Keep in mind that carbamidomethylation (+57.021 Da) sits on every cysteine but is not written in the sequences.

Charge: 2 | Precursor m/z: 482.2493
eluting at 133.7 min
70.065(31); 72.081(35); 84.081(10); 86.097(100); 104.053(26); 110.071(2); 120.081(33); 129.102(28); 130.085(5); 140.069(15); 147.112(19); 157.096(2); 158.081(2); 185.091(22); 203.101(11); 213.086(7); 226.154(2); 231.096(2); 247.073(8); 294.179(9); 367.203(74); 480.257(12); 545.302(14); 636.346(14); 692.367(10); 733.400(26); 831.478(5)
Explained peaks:
| m/z | ion |
|---|---|
| 70.065 | P immonium |
| 72.081 | V immonium |
| 84.081 | K-NH3 immonium |
| 120.081 | F immonium |
| 129.102 | y1-H2O |
| 130.085 | y1-NH3 |
| 147.112 | y1 |
| 157.096 | internal-GV |
| 203.101 | a2 |
| 213.086 | b2-H2O |
| 231.096 | b2 |
| 294.179 | y2 |
| 367.203 | y6++ |
| 480.257 | y3 |
| 636.346 | y5 |
| 733.400 | y6 |
Potential peptides:
1) ETPGVWFK - 0.99
Modified residues: none
Molecular formula: C47H66N10O12
Share of listed intensity explained: 61%
Backbone bonds with an ion: 5 of 7
Protein match: RNA helicase (hrpA, Q88EC0)
Protein's organism: Pseudomonas putida
Order not shown by the fragments: E1-T2, G4-V5

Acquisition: Material from Pseudomonas putida KT2440 was analysed. Sample details: strain: PaW85 (KT2440 isogenic); material: whole cells; genotype: wild type; medium: M9 glucose + casamino acids; time: mid-log phase. Digestion protease: trypsin. The experiment used LTQ Orbitrap XL as its mass spectrometer.